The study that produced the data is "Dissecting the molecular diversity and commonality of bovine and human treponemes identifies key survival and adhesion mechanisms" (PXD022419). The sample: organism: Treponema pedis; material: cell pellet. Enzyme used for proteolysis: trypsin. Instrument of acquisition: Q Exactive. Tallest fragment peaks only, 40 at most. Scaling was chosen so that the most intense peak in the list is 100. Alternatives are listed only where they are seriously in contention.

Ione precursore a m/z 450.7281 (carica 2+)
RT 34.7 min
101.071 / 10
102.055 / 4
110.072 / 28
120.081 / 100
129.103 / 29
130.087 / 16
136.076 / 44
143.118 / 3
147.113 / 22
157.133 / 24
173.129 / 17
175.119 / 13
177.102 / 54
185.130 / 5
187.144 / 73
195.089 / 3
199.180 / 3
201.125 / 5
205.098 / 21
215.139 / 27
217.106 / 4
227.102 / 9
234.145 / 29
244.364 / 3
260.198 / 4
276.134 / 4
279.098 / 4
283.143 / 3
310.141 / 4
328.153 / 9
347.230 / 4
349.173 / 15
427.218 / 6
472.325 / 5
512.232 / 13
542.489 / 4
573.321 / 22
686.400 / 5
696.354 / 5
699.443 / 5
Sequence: GFAIYDSK
Confidence: confident
Close rivals: none close
Mods: none; Elemental formula: C42H61N9O13; Monoisotopic mass: 899.4389 Da; Error: +3.1 ppm; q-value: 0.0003; Neutral mass: 899.442 Da; Order taken from the database: G1-F2
Marked peaks:
101.071 / 10 n/a
102.055 / 4 n/a
110.072 / 28 n/a
120.081 / 100 imm. F
129.103 / 29 y1-H2O
130.087 / 16 y1-NH3
136.076 / 44 imm. Y
143.118 / 3 n/a
147.113 / 22 y1
157.133 / 24 internal AI-CO
173.129 / 17 n/a
175.119 / 13 n/a
177.102 / 54 a2
185.130 / 5 internal AI
187.144 / 73 n/a
195.089 / 3 n/a
199.180 / 3 n/a
201.125 / 5 n/a
205.098 / 21 b2
215.139 / 27 n/a
217.106 / 4 n/a
227.102 / 9 n/a
234.145 / 29 y2
244.364 / 3 n/a
260.198 / 4 n/a
276.134 / 4 b3
279.098 / 4 internal YD
283.143 / 3 n/a
310.141 / 4 n/a
328.153 / 9 n/a
347.230 / 4 n/a
349.173 / 15 y3
427.218 / 6 n/a
472.325 / 5 n/a
512.232 / 13 y4
542.489 / 4 n/a
573.321 / 22 n/a
686.400 / 5 n/a
696.354 / 5 y6
699.443 / 5 n/a